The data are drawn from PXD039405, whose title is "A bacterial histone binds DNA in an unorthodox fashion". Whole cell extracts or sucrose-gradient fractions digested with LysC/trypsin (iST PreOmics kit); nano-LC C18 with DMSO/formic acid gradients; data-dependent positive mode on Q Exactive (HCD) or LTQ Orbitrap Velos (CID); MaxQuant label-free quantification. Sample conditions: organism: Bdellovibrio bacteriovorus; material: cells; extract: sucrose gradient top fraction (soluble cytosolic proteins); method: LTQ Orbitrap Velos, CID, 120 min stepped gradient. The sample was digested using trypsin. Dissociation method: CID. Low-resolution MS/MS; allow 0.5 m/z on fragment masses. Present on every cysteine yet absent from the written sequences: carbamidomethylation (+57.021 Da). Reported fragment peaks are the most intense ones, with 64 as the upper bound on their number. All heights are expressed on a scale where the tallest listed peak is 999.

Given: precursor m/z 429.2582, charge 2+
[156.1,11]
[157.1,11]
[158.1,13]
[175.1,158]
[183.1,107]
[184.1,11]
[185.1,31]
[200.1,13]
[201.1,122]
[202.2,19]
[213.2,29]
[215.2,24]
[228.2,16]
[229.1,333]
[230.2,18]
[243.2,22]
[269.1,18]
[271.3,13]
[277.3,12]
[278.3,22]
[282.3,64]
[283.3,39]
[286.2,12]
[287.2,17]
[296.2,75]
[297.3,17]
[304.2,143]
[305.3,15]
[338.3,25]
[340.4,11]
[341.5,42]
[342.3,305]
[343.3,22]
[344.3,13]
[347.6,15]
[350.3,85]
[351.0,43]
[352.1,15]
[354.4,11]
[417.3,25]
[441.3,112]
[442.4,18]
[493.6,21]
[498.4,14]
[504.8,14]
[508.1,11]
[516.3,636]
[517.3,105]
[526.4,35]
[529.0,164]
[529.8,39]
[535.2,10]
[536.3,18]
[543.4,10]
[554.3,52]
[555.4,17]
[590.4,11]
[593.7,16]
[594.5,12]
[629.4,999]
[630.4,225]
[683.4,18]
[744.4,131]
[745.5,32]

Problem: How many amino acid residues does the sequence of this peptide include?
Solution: 7 residues long.

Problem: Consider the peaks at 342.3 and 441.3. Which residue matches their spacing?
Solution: The interval measures 99.0 and matches valine (V), residue mass 99.1.

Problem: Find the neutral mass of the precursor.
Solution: Neutral mass: 856.502 Da; formula: (m/z − 1.00728) × 2.

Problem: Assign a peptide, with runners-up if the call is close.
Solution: LDLVLER
Chance of being right: 99%

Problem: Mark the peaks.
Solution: y1+ at 175.1 | a2+ at 201.1 | b2+ at 229.1 | y2+ at 304.2 | b3+ at 342.3 | y3+ at 417.3 | b4+ at 441.3 | b4+ isotope at 442.4 | y4+ at 516.3 | y4+ isotope at 517.3 | a5+ at 526.4 | b5+ at 554.3 | b5+ isotope at 555.4 | y5+ at 629.4 | y5+ isotope at 630.4 | y6+ at 744.4 | y6+ isotope at 745.5